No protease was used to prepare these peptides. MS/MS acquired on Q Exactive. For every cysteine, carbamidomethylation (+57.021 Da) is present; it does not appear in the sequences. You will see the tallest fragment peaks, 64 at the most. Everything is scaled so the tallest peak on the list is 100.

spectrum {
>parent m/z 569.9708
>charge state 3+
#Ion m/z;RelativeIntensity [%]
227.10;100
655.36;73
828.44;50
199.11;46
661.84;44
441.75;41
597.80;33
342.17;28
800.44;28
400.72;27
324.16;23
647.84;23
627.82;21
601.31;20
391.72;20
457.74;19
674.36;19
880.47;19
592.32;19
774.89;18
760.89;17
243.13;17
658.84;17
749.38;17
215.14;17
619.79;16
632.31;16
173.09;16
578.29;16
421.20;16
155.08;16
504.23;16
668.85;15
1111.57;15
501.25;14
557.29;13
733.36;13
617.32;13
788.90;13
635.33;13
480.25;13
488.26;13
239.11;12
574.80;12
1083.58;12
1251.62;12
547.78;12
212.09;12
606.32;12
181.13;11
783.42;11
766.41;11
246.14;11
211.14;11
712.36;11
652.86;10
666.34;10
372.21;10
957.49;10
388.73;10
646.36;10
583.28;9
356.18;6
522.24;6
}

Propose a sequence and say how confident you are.
1) GPTYRGPVPWHTINL 99%

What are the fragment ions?
828.44 -> b8, 800.44 -> a8, 880.47 -> y7, 632.31 -> b6, 155.08 -> b2, 1111.57 -> b10, 557.29 -> b5-H2O, 788.90 -> b14++, 1083.58 -> a10, 547.78 -> b10-NH3++, 783.42 -> y6, 246.14 -> y2, 666.34 -> b12-H2O++, 356.18 -> b7-H2O++

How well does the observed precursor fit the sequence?
The m/z calculates to 569.9704, so the error is +0.8 ppm.

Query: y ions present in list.
y2, y6 and y7.